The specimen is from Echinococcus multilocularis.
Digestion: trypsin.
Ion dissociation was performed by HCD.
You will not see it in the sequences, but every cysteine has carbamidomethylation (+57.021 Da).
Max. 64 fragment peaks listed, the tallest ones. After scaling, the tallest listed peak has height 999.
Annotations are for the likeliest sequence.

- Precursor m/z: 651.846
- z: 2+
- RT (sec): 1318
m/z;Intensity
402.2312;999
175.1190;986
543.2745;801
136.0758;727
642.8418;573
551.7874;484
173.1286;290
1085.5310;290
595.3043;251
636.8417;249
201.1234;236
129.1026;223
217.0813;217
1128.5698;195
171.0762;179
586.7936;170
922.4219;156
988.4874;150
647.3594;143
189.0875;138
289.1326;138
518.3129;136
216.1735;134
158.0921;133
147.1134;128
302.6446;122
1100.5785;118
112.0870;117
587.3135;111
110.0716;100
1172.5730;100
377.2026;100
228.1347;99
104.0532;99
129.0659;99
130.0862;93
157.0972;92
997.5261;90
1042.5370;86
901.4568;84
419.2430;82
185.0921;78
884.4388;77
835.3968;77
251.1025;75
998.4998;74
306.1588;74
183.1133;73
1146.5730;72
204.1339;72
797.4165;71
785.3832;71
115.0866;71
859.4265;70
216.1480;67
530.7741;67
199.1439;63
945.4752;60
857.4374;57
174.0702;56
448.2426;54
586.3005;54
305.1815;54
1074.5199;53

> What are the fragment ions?
mz,ion
402.23,y6^2
175.12,y1
543.27,y9-NH3^2
642.84,prec-H2O^2
551.79,y9^2
173.13,a2
1085.53,y9-NH3
595.30,y10^2
201.12,b2
1128.57,b10
586.79,y10-NH3^2
988.49,y8-NH3
647.36,y5
289.13,y2-NH3
518.31,y4
158.09,y1-NH3
1100.58,a10
112.09,imm. R-NH3
1172.57,y10-NH3
104.05,imm. M
157.10,internal SP-CO
997.53,b9
901.46,y7-NH3
419.24,y3
185.09,internal SP
884.44,b8
306.16,y2
183.11,b2-H2O
785.38,b7
586.30,y10-H2O^2

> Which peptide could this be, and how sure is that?
ISPSDREVLMR (confident, 99%)
Likely co-fragmented peptide: TDYSSNWATEK, charge 2, m/z 651.29; its peaks: y1 147.11, b2 217.08, y3 377.20, y4 448.24, y7 835.40, y8 922.42